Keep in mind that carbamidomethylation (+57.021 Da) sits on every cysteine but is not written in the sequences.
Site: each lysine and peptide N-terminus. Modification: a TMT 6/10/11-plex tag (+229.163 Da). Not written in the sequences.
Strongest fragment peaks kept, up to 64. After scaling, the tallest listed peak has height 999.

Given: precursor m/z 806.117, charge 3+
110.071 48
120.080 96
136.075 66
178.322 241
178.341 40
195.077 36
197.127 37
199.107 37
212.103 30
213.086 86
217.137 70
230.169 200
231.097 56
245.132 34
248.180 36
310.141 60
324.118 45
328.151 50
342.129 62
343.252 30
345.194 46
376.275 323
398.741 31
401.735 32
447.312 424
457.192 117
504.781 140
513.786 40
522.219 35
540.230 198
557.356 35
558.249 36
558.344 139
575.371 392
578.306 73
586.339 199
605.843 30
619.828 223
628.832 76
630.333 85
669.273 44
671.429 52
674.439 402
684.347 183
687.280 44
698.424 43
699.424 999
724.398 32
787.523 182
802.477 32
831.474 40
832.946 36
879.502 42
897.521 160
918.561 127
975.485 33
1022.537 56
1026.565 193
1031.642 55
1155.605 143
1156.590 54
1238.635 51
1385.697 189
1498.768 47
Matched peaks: 199.107 (internal-PT); 213.086 (internal-TE-H2O); 217.137 (internal-IM-CO); 230.169 (cleaved tag); 231.097 (internal-TE); 245.132 (internal-IM); 310.141 (internal-PTE-H2O); 328.151 (internal-PTE); 343.252 (b1); 376.275 (y1); 447.312 (y2); 457.192 (internal-PTEE); 557.356 (y3-H2O); 558.344 (a3); 575.371 (y3); 586.339 (b3); 671.429 (a4); 674.439 (y4); 687.280 (internal-PTEETE); 699.424 (b4); 787.523 (y5); 897.521 (b6); 918.561 (y6); 1026.565 (b7); 1031.642 (y7); 1155.605 (b8); 1238.635 (b9-H2O); 1385.697 (b10); 1498.768 (b11)
Leading candidate: INELPTEETEIMIVQAK
P(correct): 99%
Modifications: only the fixed ones | Molecular formula: C101[13C]8H184N22[15N]2O34S | Monoisotopic mass: 2415.3337 Da | Explained intensity: 67% | Bond coverage: 13 of 16 | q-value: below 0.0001 | Source protein: Bromodomain-containing protein 4 (BRD4, O60885) | Protein positions: 161-177 | Species: Homo sapiens | Order not shown by the fragments: N2-E3, P5-T6, T9-E10

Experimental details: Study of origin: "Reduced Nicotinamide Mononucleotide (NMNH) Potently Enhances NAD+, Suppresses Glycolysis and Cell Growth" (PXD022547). Biological source: Homo sapiens. Sample conditions: material: cultured cells. Enzymatic digestion was performed using trypsin. Spectra were acquired by HCD fragmentation; the instrument was Orbitrap Fusion Lumos.